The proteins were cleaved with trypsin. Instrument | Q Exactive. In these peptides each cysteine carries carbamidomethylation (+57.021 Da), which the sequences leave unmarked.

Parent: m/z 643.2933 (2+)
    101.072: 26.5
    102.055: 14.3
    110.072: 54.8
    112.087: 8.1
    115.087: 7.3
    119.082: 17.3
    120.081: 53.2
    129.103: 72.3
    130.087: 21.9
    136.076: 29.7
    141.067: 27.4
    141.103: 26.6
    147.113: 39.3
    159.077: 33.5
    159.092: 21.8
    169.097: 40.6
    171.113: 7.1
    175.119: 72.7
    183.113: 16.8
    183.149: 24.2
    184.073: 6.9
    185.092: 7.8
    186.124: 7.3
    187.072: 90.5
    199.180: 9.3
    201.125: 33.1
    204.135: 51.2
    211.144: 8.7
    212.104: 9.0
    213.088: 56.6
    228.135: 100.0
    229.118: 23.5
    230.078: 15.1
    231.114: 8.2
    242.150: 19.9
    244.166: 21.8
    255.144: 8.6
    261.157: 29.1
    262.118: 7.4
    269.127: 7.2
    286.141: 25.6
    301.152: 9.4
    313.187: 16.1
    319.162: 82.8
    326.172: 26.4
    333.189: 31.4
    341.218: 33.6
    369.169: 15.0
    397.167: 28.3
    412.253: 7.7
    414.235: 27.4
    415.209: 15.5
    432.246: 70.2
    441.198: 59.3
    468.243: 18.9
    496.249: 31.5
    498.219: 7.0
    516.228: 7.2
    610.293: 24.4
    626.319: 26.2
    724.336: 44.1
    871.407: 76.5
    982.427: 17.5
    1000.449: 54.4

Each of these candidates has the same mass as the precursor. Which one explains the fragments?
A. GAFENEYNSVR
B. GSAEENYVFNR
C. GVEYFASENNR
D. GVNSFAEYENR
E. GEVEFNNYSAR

(E)
How many b and y ions does each candidate match? 1 for A, 1 for B, 3 for C, 1 for D and 9 for E.

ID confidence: very strong
What each peak is:
187.072  b2
871.407  y7
175.119  y1
1000.449  y8
120.081  immonium F
724.336  y6
159.077  a2
496.249  y4
333.189  y3
136.076  immonium Y
397.167  b4-H2O
286.141  b3
610.293  y5
982.427  y8-H2O
102.055  immonium E
112.087  immonium R-NH3